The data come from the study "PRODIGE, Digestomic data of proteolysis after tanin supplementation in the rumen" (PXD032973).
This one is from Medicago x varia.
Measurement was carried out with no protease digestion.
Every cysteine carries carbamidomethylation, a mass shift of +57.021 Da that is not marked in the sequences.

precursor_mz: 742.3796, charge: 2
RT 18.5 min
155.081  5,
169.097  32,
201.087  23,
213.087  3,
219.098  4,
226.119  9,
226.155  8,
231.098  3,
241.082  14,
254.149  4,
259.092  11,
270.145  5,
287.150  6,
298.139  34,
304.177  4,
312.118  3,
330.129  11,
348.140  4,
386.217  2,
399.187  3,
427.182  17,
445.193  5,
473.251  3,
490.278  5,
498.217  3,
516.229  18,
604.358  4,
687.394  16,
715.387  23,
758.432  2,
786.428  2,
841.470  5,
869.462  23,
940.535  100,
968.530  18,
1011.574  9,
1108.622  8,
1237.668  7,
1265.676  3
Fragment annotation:
m/z 219.098: y2
m/z 348.140: y3
m/z 516.229: y5
m/z 304.177: b2
m/z 490.278: b4
m/z 715.387: b6
m/z 869.462: b8
m/z 968.530: b9
m/z 201.087: y2-H2O
m/z 330.129: y3-H2O
m/z 498.217: y5-H2O
m/z 287.150: b2-NH3
m/z 386.217: b3-NH3
m/z 473.251: b4-NH3
m/z 687.394: a6
m/z 841.470: a8
m/z 940.535: a9
m/z 254.149: int(PGV)
m/z 298.139: int(PAE)
m/z 427.182: int(PAEE)
Suggested sequence: FRVSPQPGVPAEEA
ID confidence: high, 99%
PTMs: none
Theoretical neutral mass: 1482.7467 Da
Mass error: -1.4 ppm
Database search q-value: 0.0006
Order not shown by the fragments: F1-R2, V3-S4, P5-Q6, P7-G8, P10-A11, E13-A14